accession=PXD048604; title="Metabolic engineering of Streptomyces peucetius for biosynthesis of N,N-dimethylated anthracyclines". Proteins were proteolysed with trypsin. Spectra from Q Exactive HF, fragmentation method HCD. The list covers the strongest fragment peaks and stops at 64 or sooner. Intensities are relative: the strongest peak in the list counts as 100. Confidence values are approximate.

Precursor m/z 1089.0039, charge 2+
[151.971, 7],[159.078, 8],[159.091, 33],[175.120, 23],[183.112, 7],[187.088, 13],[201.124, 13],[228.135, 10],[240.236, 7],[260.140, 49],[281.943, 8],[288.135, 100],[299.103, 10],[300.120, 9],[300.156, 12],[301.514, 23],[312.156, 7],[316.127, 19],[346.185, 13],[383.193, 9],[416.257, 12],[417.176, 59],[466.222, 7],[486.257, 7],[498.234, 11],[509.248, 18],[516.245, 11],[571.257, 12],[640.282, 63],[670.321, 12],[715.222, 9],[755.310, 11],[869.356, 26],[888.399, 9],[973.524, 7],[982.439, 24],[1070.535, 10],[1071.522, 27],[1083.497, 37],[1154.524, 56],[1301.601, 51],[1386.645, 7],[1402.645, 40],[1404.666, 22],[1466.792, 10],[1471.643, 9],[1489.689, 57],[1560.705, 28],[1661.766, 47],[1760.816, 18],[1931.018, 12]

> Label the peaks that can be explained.
159.078 internal AS, 159.091 Imm-W, 175.120 y1, 183.112 internal VT-H2O, 201.124 internal VT, 228.135 internal LN, 260.140 a2, 288.135 b2, 316.127 internal WE, 346.185 y3, 417.176 b3, 498.234 b4-H2O, 509.248 y4, 516.245 b4, 640.282 y5, 670.321 b6-H2O, 755.310 y6, 869.356 y7, 982.439 y8, 1083.497 y9, 1154.524 y10, 1301.601 y11, 1402.645 y12, 1404.666 b13-H2O, 1471.643 y13-H2O, 1489.689 y13, 1560.705 y14, 1661.766 y15, 1760.816 y16

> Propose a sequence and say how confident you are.
TWEVTASTFATLNDMYGNR (99%)

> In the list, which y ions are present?
y1, y3, y4, y5, y6, y7, y8, y9, y10, y11, y12, y13, y14, y15 and y16.

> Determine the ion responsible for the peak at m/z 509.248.
The peak at m/z 509.248 comes from y4, that is, the last 4 residues (YGNR), charge 1+.